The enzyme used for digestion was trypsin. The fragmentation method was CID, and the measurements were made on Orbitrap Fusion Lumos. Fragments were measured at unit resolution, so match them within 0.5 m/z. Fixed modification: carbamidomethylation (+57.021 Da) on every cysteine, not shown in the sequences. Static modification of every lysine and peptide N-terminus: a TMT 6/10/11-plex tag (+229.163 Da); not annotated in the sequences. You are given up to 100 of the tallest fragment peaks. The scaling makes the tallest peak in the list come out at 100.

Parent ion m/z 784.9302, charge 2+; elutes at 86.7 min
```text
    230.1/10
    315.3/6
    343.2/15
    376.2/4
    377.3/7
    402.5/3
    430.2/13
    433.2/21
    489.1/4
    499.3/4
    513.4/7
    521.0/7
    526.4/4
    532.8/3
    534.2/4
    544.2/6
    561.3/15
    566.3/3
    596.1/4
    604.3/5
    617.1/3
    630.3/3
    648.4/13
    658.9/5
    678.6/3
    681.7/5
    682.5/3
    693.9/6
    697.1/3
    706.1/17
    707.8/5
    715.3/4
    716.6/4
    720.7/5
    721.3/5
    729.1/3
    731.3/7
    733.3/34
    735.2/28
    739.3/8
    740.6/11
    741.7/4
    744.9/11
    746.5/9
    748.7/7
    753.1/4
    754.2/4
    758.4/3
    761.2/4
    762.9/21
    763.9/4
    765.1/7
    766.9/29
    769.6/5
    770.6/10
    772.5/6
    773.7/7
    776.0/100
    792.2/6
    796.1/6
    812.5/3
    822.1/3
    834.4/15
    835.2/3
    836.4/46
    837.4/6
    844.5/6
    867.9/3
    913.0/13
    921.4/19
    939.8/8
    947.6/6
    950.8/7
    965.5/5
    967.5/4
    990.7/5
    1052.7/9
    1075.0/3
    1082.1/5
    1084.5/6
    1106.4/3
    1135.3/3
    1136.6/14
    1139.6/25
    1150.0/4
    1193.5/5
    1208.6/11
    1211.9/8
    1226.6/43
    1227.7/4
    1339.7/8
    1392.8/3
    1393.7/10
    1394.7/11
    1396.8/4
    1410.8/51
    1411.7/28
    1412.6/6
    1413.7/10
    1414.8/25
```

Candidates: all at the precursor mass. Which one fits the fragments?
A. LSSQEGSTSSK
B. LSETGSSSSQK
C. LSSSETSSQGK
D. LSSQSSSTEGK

C, i.e. LSSSETSSQGK. Ion types: b and y; matched: 9 for A, 8 for B, 19 for C and 11 for D.

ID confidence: confident, 99%
Annotated peaks:
* 315.3 = a1
* 343.2 = b1
* 376.2 = y1
* 430.2 = b2
* 433.2 = y2
* 499.3 = b3-H2O
* 561.3 = y3
* 604.3 = b4
* 648.4 = y4
* 715.3 = b5-H2O
* 733.3 = b5
* 735.2 = y5
* 776.0 = prec-H2O 2+
* 834.4 = b6
* 836.4 = y6
* 837.4 = y6 13C
* 921.4 = b7
* 965.5 = y7
* 1136.6 = b9
* 1139.6 = y9
* 1193.5 = b10
* 1208.6 = y10-H2O
* 1226.6 = y10
* 1227.7 = y10 13C